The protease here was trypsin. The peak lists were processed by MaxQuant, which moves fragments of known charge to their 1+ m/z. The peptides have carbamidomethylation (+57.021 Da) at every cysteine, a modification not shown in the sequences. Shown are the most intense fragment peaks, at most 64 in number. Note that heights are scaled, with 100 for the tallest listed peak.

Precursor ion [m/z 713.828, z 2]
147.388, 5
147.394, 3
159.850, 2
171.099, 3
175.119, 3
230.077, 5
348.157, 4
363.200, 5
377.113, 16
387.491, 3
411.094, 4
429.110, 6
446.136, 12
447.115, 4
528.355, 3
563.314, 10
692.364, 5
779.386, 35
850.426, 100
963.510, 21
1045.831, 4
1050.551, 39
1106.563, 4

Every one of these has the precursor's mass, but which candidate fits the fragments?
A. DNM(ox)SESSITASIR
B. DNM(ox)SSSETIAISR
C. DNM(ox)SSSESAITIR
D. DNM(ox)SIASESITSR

Option D. Tally of matched b and y ions: 5 for A, 5 for B, 5 for C and 10 for D.

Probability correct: 99%
Fragment ions: 175.119 is y1, 230.077 is b2, 348.157 is int. M(ox)SI, 363.200 is y3, 377.113 is b3, 446.136 is b4-H2O, 447.115 is b4-NH3, 563.314 is y5, 692.364 is y6, 779.386 is y7, 850.426 is y8, 963.510 is y9, 1050.551 is y10